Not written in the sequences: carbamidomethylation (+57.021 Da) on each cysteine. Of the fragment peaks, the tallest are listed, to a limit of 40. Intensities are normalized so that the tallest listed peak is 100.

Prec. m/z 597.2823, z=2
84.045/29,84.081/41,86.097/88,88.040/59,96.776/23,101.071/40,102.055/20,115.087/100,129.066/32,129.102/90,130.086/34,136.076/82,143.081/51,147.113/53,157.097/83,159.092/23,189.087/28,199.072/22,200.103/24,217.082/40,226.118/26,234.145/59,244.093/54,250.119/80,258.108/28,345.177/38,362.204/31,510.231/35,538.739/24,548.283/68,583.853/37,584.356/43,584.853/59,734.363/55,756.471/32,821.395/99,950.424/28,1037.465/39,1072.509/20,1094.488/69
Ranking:
#1 VGSESWWQSK (99%)
Calculated mass: 1192.5513 Da; Precursor mass error: -1.0 ppm; Intensity explained: 55%; Backbone bonds with an ion: 8 of 9; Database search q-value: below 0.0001; Source protein: Iron(III) enterobactin esterase (fes, P13039); Organism: Escherichia coli; Precursor neutral mass: 1192.550 Da
Marked peaks: 84.045 imm E-H2O | 84.081 imm K-NH3 | 101.071 imm Q | 102.055 imm E | 129.102 a_2 | 130.086 y_1-NH3 | 147.113 y_1 | 157.097 b_2 | 159.092 imm W | 189.087 int(SE-CO) | 199.072 int(SE-H2O) | 217.082 int(SE) | 226.118 b_3-H2O | 234.145 y_2 | 345.177 y_3-NH3 | 362.204 y_3 | 510.231 y_8-H2O(2+) | 538.739 y_9-H2O(2+) | 548.283 y_4 | 734.363 y_5 | 821.395 y_6 | 1037.465 y_8 | 1094.488 y_9

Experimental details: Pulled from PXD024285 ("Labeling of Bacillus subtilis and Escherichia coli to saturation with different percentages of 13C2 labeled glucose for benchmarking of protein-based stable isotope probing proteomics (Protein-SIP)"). Organisms in this study: Escherichia coli and Bacillus subtilis subsp. subtilis 6051-HGW. Experimental condition: strain: K12; material: cells; medium: M9 minimal medium with glucose; treatment: glucose-2-13C labeling; dose: 0% 13C2 glucose (natural abundance). Protease: trypsin. Spectra from Q Exactive Plus, fragmentation method HCD.